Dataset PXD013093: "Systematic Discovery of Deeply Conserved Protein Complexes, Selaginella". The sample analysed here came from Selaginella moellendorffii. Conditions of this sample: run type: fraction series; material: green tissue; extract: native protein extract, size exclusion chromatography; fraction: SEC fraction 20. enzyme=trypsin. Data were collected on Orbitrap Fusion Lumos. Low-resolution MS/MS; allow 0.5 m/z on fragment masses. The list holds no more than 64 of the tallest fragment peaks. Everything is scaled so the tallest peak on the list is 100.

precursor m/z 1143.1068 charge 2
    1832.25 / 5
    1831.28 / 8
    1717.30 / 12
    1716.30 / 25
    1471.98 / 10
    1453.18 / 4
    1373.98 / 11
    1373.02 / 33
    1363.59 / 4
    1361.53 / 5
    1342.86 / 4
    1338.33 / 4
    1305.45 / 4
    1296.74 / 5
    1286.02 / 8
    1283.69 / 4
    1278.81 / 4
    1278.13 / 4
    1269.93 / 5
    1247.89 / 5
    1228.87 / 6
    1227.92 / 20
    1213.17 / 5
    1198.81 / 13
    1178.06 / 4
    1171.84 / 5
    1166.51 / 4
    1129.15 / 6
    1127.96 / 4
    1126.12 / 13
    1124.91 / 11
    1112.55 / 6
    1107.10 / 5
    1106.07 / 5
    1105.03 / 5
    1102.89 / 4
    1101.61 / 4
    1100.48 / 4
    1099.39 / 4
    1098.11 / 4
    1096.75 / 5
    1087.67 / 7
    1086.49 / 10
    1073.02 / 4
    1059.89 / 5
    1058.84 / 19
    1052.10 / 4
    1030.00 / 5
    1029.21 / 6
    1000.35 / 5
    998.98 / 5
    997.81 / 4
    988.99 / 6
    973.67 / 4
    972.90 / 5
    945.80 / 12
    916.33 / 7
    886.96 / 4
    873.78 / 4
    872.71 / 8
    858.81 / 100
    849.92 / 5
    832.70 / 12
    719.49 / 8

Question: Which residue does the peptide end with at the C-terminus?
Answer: Arginine, R.

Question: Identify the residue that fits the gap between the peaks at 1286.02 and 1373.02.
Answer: The interval measures 87.00 and matches serine (S), residue mass 87.03.

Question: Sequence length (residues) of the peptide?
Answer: Its length is 20 residues.

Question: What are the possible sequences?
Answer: [Acetyl]-GELLDPFVSNILLLDDEGKR (confidence 0.99)

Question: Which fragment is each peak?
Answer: {"719.49": "y6", "832.70": "y7", "945.80": "y8", "1058.84": "y9", "1171.84": "y10", "1286.02": "y11", "1373.02": "y12", "1471.98": "y13", "1716.30": "y15", "858.81": "y15++", "1831.28": "y16", "916.33": "y16++", "1227.92": "b11", "1096.75": "b10-H2O", "1059.89": "y9 M+1", "1228.87": "b11 M+1", "1373.98": "y12 M+1", "1717.30": "y15 M+1", "1832.25": "y16 M+1"}

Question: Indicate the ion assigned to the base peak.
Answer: The peak at m/z 858.81 belongs to y15++, i.e. the last 15 residues (PFVSNILLLDDEGKR), charge 2+.

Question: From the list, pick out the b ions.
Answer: b11.

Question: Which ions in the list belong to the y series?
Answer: y6, y7, y8, y9, y10, y11, y12, y13, y15 and y16.